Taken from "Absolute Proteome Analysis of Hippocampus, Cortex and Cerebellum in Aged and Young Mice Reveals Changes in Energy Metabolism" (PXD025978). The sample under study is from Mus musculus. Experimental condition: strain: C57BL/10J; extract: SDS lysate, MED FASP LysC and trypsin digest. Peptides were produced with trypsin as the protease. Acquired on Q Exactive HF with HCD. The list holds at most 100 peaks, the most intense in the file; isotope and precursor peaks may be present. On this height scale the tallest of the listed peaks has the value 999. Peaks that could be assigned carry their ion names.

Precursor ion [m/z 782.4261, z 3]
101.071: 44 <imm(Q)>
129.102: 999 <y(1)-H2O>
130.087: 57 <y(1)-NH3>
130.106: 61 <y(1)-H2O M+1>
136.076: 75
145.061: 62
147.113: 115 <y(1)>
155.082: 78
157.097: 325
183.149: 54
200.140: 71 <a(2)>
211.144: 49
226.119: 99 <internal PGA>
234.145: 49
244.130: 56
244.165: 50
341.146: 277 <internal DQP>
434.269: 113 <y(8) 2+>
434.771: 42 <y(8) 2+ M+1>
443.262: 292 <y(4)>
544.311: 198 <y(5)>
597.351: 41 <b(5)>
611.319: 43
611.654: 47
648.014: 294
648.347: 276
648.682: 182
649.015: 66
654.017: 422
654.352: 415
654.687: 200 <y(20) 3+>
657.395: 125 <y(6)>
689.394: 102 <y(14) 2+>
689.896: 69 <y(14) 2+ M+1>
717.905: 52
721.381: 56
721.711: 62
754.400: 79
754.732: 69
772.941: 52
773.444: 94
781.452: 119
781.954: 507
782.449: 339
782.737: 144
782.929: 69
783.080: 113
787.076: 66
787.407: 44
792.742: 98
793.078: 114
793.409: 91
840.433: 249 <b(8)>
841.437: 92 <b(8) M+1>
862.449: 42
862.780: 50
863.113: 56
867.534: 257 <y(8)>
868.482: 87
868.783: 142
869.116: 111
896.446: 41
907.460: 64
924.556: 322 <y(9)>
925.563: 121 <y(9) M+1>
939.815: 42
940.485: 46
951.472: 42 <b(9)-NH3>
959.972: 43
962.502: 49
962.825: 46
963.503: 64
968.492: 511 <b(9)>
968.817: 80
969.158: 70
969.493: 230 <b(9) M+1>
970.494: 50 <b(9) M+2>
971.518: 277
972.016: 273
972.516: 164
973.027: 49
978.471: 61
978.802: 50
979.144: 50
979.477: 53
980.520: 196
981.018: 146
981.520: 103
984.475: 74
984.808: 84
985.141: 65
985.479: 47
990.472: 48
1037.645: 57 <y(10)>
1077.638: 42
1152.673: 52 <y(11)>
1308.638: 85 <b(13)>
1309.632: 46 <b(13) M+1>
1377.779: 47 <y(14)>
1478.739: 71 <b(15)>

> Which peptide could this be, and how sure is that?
{"NLRVNAGDQPGADLGPLITPQAK": "firm"}